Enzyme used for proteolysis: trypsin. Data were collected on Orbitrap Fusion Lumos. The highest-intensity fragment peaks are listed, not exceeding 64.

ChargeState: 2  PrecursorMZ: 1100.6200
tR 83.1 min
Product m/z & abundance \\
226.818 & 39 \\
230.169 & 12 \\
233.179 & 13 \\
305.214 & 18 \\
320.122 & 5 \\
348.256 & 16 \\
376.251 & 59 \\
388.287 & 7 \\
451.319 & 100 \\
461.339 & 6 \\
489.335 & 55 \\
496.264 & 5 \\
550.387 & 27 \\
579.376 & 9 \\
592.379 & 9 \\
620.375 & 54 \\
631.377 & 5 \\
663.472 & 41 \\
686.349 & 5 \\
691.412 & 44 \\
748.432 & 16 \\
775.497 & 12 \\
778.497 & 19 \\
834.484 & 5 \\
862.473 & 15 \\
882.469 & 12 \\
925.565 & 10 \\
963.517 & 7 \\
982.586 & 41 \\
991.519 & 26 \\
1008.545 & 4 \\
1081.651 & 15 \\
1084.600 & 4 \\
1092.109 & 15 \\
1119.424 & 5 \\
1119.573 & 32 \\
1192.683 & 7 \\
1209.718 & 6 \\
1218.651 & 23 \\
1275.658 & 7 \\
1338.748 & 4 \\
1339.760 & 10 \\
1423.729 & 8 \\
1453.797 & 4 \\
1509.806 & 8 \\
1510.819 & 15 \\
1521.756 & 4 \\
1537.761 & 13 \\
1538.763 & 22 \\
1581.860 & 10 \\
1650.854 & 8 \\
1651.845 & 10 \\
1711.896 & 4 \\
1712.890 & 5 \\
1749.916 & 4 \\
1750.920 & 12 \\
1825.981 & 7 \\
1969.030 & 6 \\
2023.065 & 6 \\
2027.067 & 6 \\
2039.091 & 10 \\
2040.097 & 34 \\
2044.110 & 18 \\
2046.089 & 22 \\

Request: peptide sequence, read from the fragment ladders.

A neutral mass of 2199.225 Da follows from the precursor at m/z 1100.6200 with charge 2+.

y series from the C-terminal end, starting value H2O + H+ (19.018):
y1 451.319: +432.301 = K(+304.21)
y2 550.387: +99.068 = V
y3 663.472: +113.085 = L/I
y4 778.497: +115.025 = D
y5 925.565: +147.068 = F
y6 982.586: +57.021 = G
y7 1081.651: +99.065 = V
y8 1209.718: +128.067 = Q
y9 1338.748: +129.030 = E
y(n) 1711.896: +373.148 = an unread stretch
Last y ion to MH+: 488.34 = possibly A + L/I, after taking off the terminal +304.21 (order not shown)

b series, N-terminal end first, starting from the mass of a proton (1.007):
b1 376.251: +375.244 = A with the terminal +304.21
b2 489.335: +113.084 = L/I
b3 620.375: +131.040 = M
b4 691.412: +71.037 = A
b5 748.432: +57.020 = G
b6 862.473: +114.041 = N
b7 991.519: +129.046 = E
b8 1119.573: +128.054 = Q
b9 1218.651: +99.078 = V
b10 1275.658: +57.007 = G
b12 1537.761: +262.103 = possibly D + F (order not shown)
b13 1650.854: +113.093 = L/I
b14 1749.916: +99.062 = V
From the last b ion up to MH+ less water: 432.31 = K(+304.21)

The peptide assignment is (tmtpro)-ALMAGNEQVGFDLVK(tmtpro), for which the calculated mass is 2199.222 Da. The steps do not tell L from I, so the letters chosen there are not shown by the ladders.

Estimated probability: 99%
Peak labels: 451.319 [y1]; 376.251 [b1]; 489.335 [b2]; 620.375 [b3]; 691.412 [b4]; 663.472 [y3]; 982.586 [y6]; 1119.573 [b8]; 550.387 [y2]; 991.519 [b7]; 1218.651 [b9]; 1538.763 [b12 isotope]; 778.497 [y4]; 305.214 [intact tag]; 748.432 [b5]; 348.256 [a1]; 1092.109 [prec-NH3^2]; 1081.651 [y7]; 862.473 [b6]; 1537.761 [b12]; 925.565 [y5]; 1651.845 [b13 isotope]; 592.379 [a3]; 1650.854 [b13]; 963.517 [a7]; 1275.658 [b10]; 1192.683 [y8-NH3]; 461.339 [a2]; 1209.718 [y8]; 1712.890 [y13 isotope]; 834.484 [a6]; 320.122 [int GFD]; 1338.748 [y9]; 1749.916 [b14]; 1711.896 [y13]